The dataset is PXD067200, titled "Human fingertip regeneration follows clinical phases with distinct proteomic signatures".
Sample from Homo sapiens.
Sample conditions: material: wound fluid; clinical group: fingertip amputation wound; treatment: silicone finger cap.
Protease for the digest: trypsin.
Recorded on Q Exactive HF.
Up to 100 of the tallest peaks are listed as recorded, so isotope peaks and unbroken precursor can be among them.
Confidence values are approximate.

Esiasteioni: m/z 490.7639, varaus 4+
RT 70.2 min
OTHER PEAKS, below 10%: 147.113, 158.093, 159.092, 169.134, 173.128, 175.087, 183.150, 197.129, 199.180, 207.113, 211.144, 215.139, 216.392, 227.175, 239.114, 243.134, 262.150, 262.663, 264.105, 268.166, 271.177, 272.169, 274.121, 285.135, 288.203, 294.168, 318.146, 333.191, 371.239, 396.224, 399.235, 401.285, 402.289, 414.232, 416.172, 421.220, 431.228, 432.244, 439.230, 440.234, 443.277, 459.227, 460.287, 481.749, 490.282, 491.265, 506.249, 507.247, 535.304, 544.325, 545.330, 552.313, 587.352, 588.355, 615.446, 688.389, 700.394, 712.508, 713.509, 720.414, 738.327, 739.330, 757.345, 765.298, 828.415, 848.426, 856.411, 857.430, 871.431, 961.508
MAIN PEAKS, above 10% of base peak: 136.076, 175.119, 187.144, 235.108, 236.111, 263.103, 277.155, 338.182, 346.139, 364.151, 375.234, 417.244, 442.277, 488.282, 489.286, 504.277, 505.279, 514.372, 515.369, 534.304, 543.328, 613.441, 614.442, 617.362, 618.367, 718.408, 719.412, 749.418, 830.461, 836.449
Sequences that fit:
1. SLHTLFGDKLC[+57.0215]TVAT[+27.9949]LR | probable
PTMs: carbamidomethylation on C11 and formylation on T15 | Theoretical neutral mass: 1959.0248 Da | Precursor mass error: +0.9 ppm | Backbone bonds with an ion: 13 of 16 | Source protein: Albumin (ALB, P02768) | Protein positions: 89-105 | Organism: Homo sapiens | Order not shown by the fragments: S1-H3, G7-D8
Ion assignments:
y_1-NH3: 158.093
a_2: 173.128
y_1: 175.119
y_2-NH3: 271.177
y_2: 288.203
b_3: 338.182
y_3-H2O: 399.235
int GDKL: 414.232
y_3: 417.244
y_11+++: 421.220
b_4: 439.230
b_4 M+1: 440.234
y_4: 488.282
y_4 M+1: 489.286
b_5-H2O: 534.304
b_5-H2O M+1: 535.304
b_5: 552.313
y_5: 587.352
y_5 M+1: 588.355
y_6: 688.389
b_15-NH3++: 828.415
y_7: 848.426
b_8: 871.431
y_8: 961.508